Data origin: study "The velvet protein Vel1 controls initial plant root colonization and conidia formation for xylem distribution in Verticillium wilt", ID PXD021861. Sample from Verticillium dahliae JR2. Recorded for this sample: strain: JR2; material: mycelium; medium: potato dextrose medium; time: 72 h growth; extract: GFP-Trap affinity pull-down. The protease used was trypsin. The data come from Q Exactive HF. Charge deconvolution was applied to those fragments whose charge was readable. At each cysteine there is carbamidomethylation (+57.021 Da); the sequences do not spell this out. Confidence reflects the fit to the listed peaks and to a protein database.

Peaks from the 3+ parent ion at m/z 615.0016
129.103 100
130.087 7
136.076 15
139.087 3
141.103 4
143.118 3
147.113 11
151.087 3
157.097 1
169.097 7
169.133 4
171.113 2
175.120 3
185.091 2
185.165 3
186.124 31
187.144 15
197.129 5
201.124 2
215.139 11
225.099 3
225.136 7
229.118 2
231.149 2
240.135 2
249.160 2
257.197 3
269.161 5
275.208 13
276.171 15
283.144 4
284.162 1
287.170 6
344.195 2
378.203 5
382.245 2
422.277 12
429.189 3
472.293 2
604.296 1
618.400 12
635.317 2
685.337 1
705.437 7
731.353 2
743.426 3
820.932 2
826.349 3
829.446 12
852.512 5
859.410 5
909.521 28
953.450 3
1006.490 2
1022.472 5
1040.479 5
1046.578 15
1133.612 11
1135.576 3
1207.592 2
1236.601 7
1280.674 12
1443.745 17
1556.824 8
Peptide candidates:
1. GKTLYFSHGFSPVFKK (99%)
PTMs: none
Elemental formula: C90H131N21O21
Monoisotopic mass: 1841.9828 Da
Error: +0.1 ppm
Share of listed intensity explained: 82%
Cleavages seen: 12 of 15
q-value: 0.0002
Measured neutral mass: 1841.983 Da
Residues the ladder does not order: G1-K2, G9-F10, P12-V13
Ion assignments:
129.103 → y1-H2O
130.087 → y1-NH3
136.076 → Y immonium
147.113 → y1
157.097 → int SP-CO
169.097 → b2-NH3
169.133 → int PV-CO
185.091 → int SP
186.124 → b2
187.144 → int TL-CO
197.129 → int PV
215.139 → int TL
225.099 → int SH
257.197 → y2-H2O
269.161 → b3-H2O
275.208 → y2
276.171 → int FK
284.162 → int SPV
287.170 → b3
344.195 → int PVF
378.203 → int TLY
382.245 → b4-H2O
422.277 → y3
429.189 → int FSHG
472.293 → int PVFK
604.296 → b11-H2O²⁺
618.400 → y5
705.437 → y6
820.932 → y14-NH3²⁺
829.446 → y14²⁺
909.521 → y8
1046.578 → y9
1133.612 → y10
1207.592 → b11-H2O
1280.674 → y11
1443.745 → y12
1556.824 → y13